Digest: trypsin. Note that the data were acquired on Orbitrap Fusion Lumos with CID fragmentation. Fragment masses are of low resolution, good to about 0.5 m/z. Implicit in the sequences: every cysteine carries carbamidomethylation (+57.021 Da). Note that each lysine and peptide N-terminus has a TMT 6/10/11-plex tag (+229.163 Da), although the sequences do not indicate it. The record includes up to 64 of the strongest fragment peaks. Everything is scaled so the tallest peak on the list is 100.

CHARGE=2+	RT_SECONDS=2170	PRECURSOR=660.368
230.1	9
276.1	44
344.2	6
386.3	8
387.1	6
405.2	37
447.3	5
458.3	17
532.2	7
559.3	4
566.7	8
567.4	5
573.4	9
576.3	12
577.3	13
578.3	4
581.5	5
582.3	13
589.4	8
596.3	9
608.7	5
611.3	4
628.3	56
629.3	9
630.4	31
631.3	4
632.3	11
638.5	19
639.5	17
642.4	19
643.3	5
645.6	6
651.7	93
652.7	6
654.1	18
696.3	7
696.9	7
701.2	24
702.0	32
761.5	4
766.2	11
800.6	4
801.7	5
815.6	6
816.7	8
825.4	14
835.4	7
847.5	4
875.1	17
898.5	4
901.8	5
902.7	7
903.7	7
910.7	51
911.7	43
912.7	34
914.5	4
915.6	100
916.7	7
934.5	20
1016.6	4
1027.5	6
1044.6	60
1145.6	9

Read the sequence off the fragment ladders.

The neutral mass calculated from the precursor m/z 660.368 and charge 2+ is 1318.721 Da.

Stepping through the y ions from the C-terminus, beginning from water plus a proton (19.018):
y2 276.1: +257.1 = a mass that would fit A + W, or C(+57.02) + P, or E + Q, or R + T
y3 405.2: +129.1 = E
y(n) 835.4: +430.2 = a stretch of undetermined residues
y(n) 934.5: +99.1 = V
Taking the last y ion from MH+ leaves 385.2 = R with the terminal +229.16

b series, read from the N-terminus, starting from a proton (1.007):
b1 386.3: +385.3 = R with the terminal +229.16
b(n) 800.6: +414.3 = a mass that would fit G + K(+229.16)
b(n) 915.6: +115.0 = D
b(n) 1044.6: +129.0 = E
b(n) 1145.6: +101.0 = T
Step from the final b ion to the whole peptide (MH+ - H2O): 156.1 = R

The complement of y 835.4 lies 315.3 from b 800.6: a mass that would fit E + W

From these steps alone: RV{315.3}DETR.

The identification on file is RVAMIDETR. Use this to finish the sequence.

AMI weighs 315.162, for the gap of 315.3.
The whole peptide comes to 1318.723 Da, against 1318.721 measured.

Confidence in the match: 99%
Assignments: 276.1 [y2]; 386.3 [b1]; 405.2 [y3]; 458.3 [b6²⁺]; 573.4 [b8²⁺]; 651.7 [precursor-H2O²⁺]; 800.6 [b5]; 835.4 [y7]; 898.5 [b6-NH3]; 915.6 [b6]; 916.7 [b6 13C]; 934.5 [y8]; 1016.6 [a7]; 1027.5 [b7-NH3]; 1044.6 [b7]; 1145.6 [b8]